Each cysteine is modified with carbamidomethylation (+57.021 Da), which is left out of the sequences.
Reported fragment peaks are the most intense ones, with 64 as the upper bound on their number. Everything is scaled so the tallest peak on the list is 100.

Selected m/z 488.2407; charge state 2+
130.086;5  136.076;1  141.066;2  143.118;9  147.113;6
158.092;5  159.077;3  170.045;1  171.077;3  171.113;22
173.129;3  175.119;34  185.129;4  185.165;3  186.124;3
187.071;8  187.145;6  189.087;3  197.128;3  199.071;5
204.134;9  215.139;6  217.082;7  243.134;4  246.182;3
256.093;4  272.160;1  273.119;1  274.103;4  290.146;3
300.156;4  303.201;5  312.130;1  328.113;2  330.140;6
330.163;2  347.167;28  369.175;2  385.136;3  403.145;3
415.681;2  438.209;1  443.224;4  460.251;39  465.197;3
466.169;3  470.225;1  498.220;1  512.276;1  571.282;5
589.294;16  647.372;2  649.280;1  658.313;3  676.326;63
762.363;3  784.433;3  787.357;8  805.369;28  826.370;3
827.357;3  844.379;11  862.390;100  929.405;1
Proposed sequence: LGESEIGDR
Probability: 0.99
Close rivals: -
Mods: none
Mass error: -0.0 ppm
Matched intensity: 82%
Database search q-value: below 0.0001
Protein match: Elongation factor P (KK1_033778, A0A151RQD8)
Residues: 144-152
Measured neutral mass: 974.467 Da
Order not shown by the fragments: none
Fragment annotation: y1 175.119 | y2 290.146 | y3 347.167 | y4 460.251 | y5 589.294 | y6 676.326 | y7 805.369 | y8 862.390 | b2 171.113 | b3 300.156 | y1-NH3 158.092 | y2-NH3 273.119 | y3-NH3 330.140 | y4-NH3 443.224 | y5-H2O 571.282 | y6-H2O 658.313 | y7-H2O 787.357 | y8-H2O 844.379 | b4-H2O 369.175 | b5-H2O 498.220 | a2 143.118 | a3 272.160 | internal GE-CO 159.077 | internal GE 187.071 | internal ES-CO 189.087 | internal ES-H2O 199.071 | internal EI-CO 215.139 | internal ES 217.082 | internal EI 243.134 | internal GES-H2O 256.093 | internal GES 274.103 | internal GESE 403.145

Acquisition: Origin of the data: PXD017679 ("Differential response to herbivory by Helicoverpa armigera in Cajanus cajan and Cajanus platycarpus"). The specimen is from Cajanus cajan. Proteolytic enzyme: trypsin. Instrument: Q Exactive HF.